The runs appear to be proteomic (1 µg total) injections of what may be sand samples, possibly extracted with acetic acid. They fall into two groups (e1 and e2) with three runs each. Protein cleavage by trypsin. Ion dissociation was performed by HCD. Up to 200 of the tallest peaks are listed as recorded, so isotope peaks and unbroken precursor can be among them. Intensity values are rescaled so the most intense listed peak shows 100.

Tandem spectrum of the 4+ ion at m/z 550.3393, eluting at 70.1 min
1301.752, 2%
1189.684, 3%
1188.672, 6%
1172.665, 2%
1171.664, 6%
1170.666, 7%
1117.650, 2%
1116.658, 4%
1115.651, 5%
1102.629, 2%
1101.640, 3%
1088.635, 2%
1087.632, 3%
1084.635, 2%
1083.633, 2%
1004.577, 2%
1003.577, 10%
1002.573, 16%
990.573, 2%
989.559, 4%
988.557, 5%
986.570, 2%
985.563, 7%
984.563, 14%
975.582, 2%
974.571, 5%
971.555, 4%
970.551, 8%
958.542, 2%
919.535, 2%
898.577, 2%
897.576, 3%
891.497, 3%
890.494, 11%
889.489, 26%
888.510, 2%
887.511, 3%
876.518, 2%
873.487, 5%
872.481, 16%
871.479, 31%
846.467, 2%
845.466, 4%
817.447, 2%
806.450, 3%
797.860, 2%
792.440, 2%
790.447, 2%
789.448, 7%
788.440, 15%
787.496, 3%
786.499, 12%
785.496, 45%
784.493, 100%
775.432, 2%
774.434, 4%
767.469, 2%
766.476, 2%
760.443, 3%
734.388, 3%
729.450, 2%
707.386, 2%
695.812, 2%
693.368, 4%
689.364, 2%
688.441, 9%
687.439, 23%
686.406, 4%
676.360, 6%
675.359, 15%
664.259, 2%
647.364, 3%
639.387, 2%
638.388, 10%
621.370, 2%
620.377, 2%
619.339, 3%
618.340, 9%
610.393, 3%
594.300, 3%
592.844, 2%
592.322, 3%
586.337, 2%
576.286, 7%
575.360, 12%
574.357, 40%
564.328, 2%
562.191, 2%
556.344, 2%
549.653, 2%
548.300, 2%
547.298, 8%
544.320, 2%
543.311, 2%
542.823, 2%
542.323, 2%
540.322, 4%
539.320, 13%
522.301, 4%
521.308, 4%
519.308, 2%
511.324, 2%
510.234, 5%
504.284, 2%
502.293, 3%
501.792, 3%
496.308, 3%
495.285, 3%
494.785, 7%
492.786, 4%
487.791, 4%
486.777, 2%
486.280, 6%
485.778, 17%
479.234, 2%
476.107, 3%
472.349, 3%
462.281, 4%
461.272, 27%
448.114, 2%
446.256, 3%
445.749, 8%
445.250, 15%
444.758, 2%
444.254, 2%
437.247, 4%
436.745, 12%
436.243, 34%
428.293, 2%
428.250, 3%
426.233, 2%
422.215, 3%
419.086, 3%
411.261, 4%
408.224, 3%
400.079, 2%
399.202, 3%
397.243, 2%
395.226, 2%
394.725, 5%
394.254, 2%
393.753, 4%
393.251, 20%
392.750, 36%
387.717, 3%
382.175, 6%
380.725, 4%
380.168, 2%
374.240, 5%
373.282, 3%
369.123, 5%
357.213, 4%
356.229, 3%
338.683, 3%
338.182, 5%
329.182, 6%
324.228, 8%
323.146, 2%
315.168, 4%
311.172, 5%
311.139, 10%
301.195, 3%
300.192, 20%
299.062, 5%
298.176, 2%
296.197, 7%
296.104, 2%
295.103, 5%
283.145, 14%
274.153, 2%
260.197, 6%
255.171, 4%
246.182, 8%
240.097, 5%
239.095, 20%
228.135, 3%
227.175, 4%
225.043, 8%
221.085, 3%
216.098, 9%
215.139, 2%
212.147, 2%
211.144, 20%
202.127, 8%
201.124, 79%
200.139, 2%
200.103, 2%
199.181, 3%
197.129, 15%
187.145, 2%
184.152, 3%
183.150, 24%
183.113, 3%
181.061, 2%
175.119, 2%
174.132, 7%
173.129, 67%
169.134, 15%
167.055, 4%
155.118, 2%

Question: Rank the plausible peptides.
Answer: TVVPVVGGHAGITIIPLLSQVK
Confidence in the match: near certain, 99%

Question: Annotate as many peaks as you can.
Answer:
169.134 internal VP-CO
173.129 a2
174.132 a2+i
183.113 b2-H2O
183.150 internal IP-CO
184.152 internal IP-CO+i
187.145 internal IT-CO
197.129 internal VP
199.181 internal II-CO
200.139 internal QV-CO
201.124 b2
202.127 b2+i
211.144 internal IP
212.147 internal IP+i
215.139 internal IT
216.098 internal SQ
227.175 internal II
228.135 internal QV
246.182 y2
296.197 internal VVP
300.192 b3
301.195 b3+i
311.172 internal LSQ-H2O
315.168 internal SQV
323.146 internal GGHA
324.228 internal IIP
329.182 internal LSQ
356.229 y3-H2O
357.213 y3-NH3
374.240 y3
392.750 y7^2
393.251 y7^2+i
393.753 y7^2+2i
394.254 y7^2+3i
397.243 b4
411.261 internal PLLS
428.250 internal LSQV
461.272 y4
539.320 internal PLLSQ
540.322 internal PLLSQ+i
547.298 internal PVVGGH
548.300 internal PVVGGH+i
556.344 y5-H2O
574.357 y5
575.360 y5+i
638.388 internal PLLSQV
639.387 internal PLLSQV+i
687.439 y6
688.441 y6+i
766.476 y7-H2O
767.469 y7-NH3
784.493 y7
785.496 y7+i
786.499 y7+2i
787.496 y7+3i
897.576 y8
898.577 y8+i
1087.632 b12
1088.635 b12+i
1170.666 b13-H2O
1171.664 b13-H2O+i
1172.665 b13-H2O+2i
1188.672 b13
1189.684 b13+i
1301.752 b14

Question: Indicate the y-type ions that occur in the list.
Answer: y2, y3, y4, y5, y6, y7 and y8.

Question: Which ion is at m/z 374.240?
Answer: The ion observed at m/z 374.240 is y3. It represents the last 3 residues (QVK), charge 1+.